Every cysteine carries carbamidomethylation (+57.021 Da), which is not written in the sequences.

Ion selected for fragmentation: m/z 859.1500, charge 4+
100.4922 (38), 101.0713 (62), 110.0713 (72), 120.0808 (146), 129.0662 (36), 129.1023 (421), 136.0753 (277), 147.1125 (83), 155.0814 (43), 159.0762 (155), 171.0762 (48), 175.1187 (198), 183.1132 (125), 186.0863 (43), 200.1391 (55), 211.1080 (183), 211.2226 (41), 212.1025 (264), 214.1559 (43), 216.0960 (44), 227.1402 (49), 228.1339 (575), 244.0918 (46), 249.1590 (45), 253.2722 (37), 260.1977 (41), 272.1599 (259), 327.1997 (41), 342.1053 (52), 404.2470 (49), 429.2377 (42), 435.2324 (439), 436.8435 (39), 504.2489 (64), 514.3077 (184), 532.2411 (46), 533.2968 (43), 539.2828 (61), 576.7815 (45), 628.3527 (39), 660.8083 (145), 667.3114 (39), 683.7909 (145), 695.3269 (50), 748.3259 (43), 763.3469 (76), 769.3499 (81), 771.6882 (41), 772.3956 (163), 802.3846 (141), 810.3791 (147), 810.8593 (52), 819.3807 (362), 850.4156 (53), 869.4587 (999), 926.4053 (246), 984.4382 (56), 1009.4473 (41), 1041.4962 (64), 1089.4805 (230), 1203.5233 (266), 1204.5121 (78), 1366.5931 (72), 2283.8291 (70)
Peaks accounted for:
y1 +K: 147.1125
y3 +KE: 404.2470
y4 +E: 533.2968
y6 +DD: 763.3469
y7 +Y: 926.4053
y8 +Y: 1089.4805
y9 +N: 1203.5233
y10 +Y: 1366.5931
y10^2+: 683.7909
y13^2+ +TGL: 819.3807
y1-18: 129.1023
y13-18^2+: 810.3791
y13-17^2+: 810.8593
b2-64: 183.1132
internal TGL: 272.1599
imm. H: 110.0713
imm. Y: 136.0753
Leading candidate: M[+15.9949]VTRSYTVGVMMMHRTGLYNYYDDEKEK (long shot); or MVTRSYTVGVM[+15.9949]MMHRTGLYNYYDDEKEK (long shot); or MVTRSYTVGVMM[+15.9949]MHRTGLYNYYDDEKEK (long shot); or MVTRSYTVGVMMM[+15.9949]HRTGLYNYYDDEKEK (long shot)
Observed mass: 3432.571 Da

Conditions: The sample derives from Homo sapiens. The sample: material: fibroblast cells; treatment: interleukin 1-beta; extract: nuclear protein fraction; method: data-dependent LC-MS/MS, Q Exactive, label-free. The technique used to fragment the peptides was HCD.